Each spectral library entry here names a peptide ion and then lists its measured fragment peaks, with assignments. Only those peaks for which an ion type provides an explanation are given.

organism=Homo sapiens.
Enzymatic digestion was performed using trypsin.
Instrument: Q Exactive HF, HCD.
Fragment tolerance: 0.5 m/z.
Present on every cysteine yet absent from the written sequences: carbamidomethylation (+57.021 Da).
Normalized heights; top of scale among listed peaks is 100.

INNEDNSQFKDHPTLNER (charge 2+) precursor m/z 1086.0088
```
(866.4,100) y7
(729.4,88) y6
(175.1,36) y1
(555.4,28) y9++
(1109.6,22) y9
(1256.7,20) y10
(981.5,19) y8
(531.4,16) y4
(867.3,14) y7 M+1
(1077.2,14) parent-H2O++
(730.5,13) y6 M+1
(228.1,12) b2
(849.4,11) y7-NH3
(848.4,10) y7-H2O
(418.2,9) y3
(972.4,9) y16++
(632.5,9) y5
(850.9,8) y14++
(915.6,8) y15++
(401.2,8) y3-NH3
(712.5,8) y6-NH3
(342.2,7) b3
(304.3,7) y2
```
Reliability: 99%